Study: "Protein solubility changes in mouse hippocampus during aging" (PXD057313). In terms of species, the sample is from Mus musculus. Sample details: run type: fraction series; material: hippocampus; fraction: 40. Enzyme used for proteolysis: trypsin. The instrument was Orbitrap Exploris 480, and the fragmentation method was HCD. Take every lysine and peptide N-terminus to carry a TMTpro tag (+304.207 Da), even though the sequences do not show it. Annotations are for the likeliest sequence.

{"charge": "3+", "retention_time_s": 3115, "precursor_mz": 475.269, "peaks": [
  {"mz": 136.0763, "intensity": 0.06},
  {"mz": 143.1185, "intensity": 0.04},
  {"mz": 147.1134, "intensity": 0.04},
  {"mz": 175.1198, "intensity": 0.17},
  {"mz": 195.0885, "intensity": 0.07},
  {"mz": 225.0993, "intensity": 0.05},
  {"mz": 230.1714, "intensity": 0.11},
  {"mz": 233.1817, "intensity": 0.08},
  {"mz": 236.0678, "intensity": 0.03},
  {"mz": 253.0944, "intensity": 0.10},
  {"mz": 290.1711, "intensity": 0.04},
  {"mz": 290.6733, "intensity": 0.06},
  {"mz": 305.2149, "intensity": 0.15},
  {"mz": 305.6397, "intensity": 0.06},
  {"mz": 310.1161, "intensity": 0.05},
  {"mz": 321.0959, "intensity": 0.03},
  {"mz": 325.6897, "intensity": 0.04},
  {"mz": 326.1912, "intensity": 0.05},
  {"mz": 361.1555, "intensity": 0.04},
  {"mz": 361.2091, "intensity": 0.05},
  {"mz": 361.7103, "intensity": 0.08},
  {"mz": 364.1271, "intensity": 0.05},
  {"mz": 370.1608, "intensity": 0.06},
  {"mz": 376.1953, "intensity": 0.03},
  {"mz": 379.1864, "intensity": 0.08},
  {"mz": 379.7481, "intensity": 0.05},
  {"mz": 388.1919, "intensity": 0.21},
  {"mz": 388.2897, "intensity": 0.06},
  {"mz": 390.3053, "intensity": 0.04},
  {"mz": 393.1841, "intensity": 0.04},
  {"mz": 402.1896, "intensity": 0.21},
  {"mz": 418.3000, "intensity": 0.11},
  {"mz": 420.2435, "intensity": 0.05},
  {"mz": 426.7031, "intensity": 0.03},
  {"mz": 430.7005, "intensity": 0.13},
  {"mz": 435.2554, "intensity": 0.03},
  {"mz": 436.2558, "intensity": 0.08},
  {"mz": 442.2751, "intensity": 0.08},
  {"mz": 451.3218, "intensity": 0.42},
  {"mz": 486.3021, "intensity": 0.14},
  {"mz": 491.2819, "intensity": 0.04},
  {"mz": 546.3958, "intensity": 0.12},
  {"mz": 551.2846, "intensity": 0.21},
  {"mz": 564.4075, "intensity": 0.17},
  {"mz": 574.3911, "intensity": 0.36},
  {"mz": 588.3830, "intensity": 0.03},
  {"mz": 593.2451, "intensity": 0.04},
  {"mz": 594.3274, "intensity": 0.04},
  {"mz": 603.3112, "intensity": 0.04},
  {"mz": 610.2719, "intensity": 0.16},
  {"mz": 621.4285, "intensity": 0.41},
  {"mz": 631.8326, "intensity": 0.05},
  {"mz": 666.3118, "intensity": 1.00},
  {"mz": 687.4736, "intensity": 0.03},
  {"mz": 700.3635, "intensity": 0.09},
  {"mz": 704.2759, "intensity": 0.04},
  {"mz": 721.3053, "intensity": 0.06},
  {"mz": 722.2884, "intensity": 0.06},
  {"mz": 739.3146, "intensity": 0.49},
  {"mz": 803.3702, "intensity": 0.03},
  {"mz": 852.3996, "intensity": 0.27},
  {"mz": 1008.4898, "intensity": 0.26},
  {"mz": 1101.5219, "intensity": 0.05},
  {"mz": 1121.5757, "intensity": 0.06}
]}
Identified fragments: 666.31 b3, 451.32 y1, 621.43 y3, 551.28 b2, 402.19 b4++, 564.41 y2, 305.21 cleaved tag, 430.70 b5++, 546.40 y2-H2O, 436.26 b1, 379.75 y4++, 310.12 int DHG, 393.18 b4-H2O++, 803.37 b4
Proposed sequence: MDDHGLK (prob. 0.99)
Modified residues: only the fixed ones; Formula: C49[13C]14H104N12[15N]4O18S; Calculated mass: 1422.7786 Da; Explained intensity: 41%; Bonds covered: 6 of 6; Protein's organism: Mus musculus; Stretches of unproven order: none